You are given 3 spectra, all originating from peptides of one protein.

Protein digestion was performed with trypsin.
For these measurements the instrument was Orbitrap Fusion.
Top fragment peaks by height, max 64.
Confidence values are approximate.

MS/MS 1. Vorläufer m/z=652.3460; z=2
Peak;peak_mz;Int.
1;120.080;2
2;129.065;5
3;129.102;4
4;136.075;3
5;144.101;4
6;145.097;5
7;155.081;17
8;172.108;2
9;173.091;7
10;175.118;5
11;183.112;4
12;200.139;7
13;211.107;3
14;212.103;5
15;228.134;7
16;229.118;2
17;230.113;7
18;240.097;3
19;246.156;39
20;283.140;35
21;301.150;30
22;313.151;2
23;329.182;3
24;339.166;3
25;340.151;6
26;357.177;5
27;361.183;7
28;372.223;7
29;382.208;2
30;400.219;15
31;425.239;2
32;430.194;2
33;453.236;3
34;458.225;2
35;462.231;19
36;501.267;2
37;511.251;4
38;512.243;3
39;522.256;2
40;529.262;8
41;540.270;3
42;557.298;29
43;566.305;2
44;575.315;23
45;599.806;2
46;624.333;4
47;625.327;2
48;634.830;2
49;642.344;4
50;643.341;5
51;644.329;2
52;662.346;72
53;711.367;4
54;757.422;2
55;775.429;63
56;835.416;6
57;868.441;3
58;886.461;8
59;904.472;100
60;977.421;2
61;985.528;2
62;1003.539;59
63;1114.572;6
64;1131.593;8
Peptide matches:
* ATQVELSLTDAR: almost certain
Interpreted peaks:
- a2+, 145.097
- b2-H2O+, 155.081
- b2+, 173.091
- y1+, 175.118
- int. QV-CO, 200.139
- int. VE-H2O, 211.107
- int. TQ-H2O, 212.103
- int. QV, 228.134
- int. VE, 229.118
- int. TQ, 230.113
- y2+, 246.156
- b3-H2O+, 283.140
- b3+, 301.150
- int. TQV, 329.182
- int. QVE-H2O, 339.166
- int. QVE, 357.177
- y3+, 361.183
- a4+, 372.223
- b4-H2O+, 382.208
- b4+, 400.219
- int. TQVE, 458.225
- y4+, 462.231
- a5+, 501.267
- b5-H2O+, 511.251
- b5+, 529.262
- y5-H2O+, 557.298
- y10++, 566.305
- y5+, 575.315
- b6-H2O+, 624.333
- b6+, 642.344
- precursor-H2O++, 643.341
- y6-H2O+, 644.329
- y6+, 662.346
- b7-H2O+, 711.367
- y7-H2O+, 757.422
- y7+, 775.429
- y8-H2O+, 886.461
- y8+, 904.472
- y9-H2O+, 985.528
- y9+, 1003.539
- y10-NH3+, 1114.572
- y10+, 1131.593

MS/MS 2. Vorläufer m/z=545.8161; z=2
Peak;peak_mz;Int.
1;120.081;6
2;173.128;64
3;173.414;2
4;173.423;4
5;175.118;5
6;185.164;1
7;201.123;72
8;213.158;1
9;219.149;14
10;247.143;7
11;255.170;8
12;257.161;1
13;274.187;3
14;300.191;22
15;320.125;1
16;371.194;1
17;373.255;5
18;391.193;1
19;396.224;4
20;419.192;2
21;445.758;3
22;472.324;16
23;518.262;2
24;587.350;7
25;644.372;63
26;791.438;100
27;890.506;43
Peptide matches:
* SLVFGDVVVR: almost certain
Interpreted peaks:
- imm(F), 120.081
- a2+, 173.128
- y1+, 175.118
- int. LV-CO, 185.164
- b2+, 201.123
- int. LV, 213.158
- int. VF-CO, 219.149
- int. VF, 247.143
- y2-NH3+, 257.161
- y2+, 274.187
- b3+, 300.191
- int. FGD, 320.125
- int. GDVV, 371.194
- y3+, 373.255
- y7++, 396.224
- int. VFGD, 419.192
- y8++, 445.758
- y4+, 472.324
- y5+, 587.350
- y6+, 644.372
- y7+, 791.438
- y8+, 890.506

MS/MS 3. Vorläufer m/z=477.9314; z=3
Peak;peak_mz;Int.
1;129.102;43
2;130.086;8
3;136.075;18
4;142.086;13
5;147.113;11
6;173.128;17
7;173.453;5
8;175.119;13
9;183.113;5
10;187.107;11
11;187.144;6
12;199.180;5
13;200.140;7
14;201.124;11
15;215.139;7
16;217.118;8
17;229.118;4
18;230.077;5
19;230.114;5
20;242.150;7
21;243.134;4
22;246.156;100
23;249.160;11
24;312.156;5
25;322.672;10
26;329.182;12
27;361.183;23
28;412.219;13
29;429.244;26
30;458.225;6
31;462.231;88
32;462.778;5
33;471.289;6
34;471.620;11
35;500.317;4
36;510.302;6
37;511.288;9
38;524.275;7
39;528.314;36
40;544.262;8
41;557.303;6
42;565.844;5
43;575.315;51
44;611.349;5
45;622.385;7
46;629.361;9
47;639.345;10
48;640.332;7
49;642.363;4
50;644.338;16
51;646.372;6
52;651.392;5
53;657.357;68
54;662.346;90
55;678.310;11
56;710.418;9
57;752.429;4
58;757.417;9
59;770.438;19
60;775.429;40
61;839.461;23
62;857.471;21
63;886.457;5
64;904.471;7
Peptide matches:
* KATQVELSLTDAR: almost certain
Interpreted peaks:
- int. LS-CO, 173.128
- y1+, 175.119
- b2-NH3+, 183.113
- int. LT-CO, 187.144
- b2+, 200.140
- int. LS, 201.124
- int. LT, 215.139
- int. VE, 229.118
- int. TQ, 230.114
- int. EL, 243.134
- y2+, 246.156
- y6-H2O++, 322.672
- b6++, 329.182
- y3+, 361.183
- b4-NH3+, 412.219
- b4+, 429.244
- int. TQVE, 458.225
- y4+, 462.231
- a5+, 500.317
- b5-H2O+, 510.302
- b5-NH3+, 511.288
- b5+, 528.314
- y5-H2O+, 557.303
- y5+, 575.315
- a6+, 629.361
- b6-H2O+, 639.345
- b6-NH3+, 640.332
- y6-H2O+, 644.338
- b6+, 657.357
- y6+, 662.346
- b7-H2O+, 752.429
- y7-H2O+, 757.417
- b7+, 770.438
- y7+, 775.429
- b8-H2O+, 839.461
- b8+, 857.471
- y8-H2O+, 886.457
- y8+, 904.471

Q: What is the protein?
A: Phosphate propanoyltransferase (CLOSTASPAR_02636, C0D055, [Clostridium] asparagiforme).

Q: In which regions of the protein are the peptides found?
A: KATQVELSLTDAR (67-79), ATQVELSLTDAR (68-79), SLVFGDVVVR (149-158).

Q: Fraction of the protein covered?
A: Covered: 23 of 189 residues = 12%.